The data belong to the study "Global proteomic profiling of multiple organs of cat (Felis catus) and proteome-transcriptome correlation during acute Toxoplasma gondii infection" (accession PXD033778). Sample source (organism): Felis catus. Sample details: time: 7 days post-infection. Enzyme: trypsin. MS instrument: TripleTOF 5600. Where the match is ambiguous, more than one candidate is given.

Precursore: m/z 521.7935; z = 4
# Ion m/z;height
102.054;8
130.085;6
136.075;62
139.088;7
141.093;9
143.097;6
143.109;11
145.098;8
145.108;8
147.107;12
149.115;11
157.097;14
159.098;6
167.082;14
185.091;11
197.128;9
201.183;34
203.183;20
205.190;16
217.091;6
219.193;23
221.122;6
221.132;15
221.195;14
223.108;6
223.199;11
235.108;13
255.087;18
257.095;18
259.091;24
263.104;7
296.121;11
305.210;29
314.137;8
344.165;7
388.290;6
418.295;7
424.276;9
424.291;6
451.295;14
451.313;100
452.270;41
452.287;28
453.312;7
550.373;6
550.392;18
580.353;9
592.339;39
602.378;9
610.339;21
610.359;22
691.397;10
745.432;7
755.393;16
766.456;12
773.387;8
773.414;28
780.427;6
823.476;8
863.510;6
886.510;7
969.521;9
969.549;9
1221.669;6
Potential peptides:
  [iTRAQ8plex]-FASYLTFSPSEVK[iTRAQ8plex]	99%
Mods: an iTRAQ 8-plex tag on the N-terminus and an iTRAQ 8-plex tag on K13 | Monoisotopic mass: 2083.1451 Da | Backbone bonds with an ion: 8 of 12 | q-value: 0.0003 | Protein match: Delta-1-pyrroline-5-carboxylate synthase (ALDH18A1, A0ABI7WVH9) | Residues: 652-664 | Species: Felis catus | Neutral mass: 2083.145 Da | Residues whose order the peaks leave open: A2-S3, T6-S8, S10-E11
Ion assignments:
- 136.075: imm. Y
- 314.137: internal PSE
- 424.291: a1
- 451.313: y1
- 452.287: b1
- 550.392: y2
- 592.339: b3-H2O
- 610.359: b3
- 755.393: b4-H2O
- 766.456: y4
- 773.414: b4
- 863.510: y5
- 886.510: b5
- 969.521: b6-H2O
- 1221.669: b8